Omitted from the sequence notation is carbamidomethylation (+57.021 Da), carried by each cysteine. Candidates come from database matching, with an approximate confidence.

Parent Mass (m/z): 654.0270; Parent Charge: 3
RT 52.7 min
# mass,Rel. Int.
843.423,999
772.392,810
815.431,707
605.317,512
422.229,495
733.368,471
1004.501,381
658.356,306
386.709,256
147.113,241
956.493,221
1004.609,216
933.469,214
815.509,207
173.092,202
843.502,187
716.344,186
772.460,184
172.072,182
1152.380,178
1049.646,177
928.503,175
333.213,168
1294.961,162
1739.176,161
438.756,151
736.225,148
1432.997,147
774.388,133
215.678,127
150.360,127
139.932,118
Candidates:
  RPIYAGNAIATVQSNASVK (confidence 0.99)
Calculated mass: 1959.0538 Da
Precursor error: +2.8 ppm
Share of listed intensity explained: 71%
Bonds covered: 9 of 18
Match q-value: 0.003
Observed mass: 1959.059 Da
Fragment matches: y1 147.113; internal-GN 172.072; internal-AT 173.092; y3 333.213; b7 2+ 386.709; b8 2+ 422.229; y6 605.317; b6 658.356; y7-NH3 716.344; y7 733.368; b7 772.392; y8-NH3 815.431; b8 843.423; y9 933.469; b9 956.493; y10 1004.501

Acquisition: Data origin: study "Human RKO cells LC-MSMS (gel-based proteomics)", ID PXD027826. Experimental condition: organism: Homo sapiens; strain: RKO; material: cell lysate; treatment: IgG control pull-down; extract: immunoprecipitate, in-gel tryptic digest. Cleaved with trypsin. Acquisition: HCD on LTQ Orbitrap Elite.